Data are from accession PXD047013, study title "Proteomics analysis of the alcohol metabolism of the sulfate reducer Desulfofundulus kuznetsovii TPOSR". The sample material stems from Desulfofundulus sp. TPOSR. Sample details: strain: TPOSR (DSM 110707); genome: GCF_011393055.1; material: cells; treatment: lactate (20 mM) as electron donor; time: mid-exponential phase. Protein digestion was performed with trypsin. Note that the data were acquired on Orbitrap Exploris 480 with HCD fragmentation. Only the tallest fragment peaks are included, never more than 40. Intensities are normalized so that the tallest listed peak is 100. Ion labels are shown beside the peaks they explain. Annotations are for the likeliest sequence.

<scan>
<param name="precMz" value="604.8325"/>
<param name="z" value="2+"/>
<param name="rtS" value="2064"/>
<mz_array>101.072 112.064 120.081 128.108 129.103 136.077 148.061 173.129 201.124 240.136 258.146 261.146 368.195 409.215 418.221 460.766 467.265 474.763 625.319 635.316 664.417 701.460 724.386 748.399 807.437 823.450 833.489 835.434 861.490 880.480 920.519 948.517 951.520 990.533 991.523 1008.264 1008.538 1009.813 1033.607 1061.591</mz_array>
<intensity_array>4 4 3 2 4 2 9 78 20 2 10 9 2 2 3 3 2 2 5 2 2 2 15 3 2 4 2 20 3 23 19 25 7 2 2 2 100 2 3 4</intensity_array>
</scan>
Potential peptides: unidentified
Observed mass: 1207.650 Da